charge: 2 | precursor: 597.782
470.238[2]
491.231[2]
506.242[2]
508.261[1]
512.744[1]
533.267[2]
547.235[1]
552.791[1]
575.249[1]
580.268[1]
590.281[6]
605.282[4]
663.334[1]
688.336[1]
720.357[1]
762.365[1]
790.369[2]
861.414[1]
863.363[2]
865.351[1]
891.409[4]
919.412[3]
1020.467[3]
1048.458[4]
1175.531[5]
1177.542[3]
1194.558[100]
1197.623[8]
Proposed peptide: WFRN[+0.9840]GQEEK
Estimated confidence: probable
Modifications: deamidation on N4
Chemical formula: C53H75N15O17
Calculated monoisotopic mass: 1193.5465 Da
Share of listed intensity explained: 75%
Backbone bonds with an ion: 6 of 8
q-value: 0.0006
Residues whose order the peaks leave open: W1-F2, R3-N4
What each peak is:
m/z 533.267: y4
m/z 590.281: y5
m/z 605.282: b4
m/z 790.369: b6
m/z 861.414: y7
m/z 919.412: b7
m/z 1020.467: a8
m/z 1048.458: b8
m/z 1194.558: precursor

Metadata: Derived from Homo sapiens. Proteins were proteolysed with trypsin. Measurements were performed with maXis as the instrument.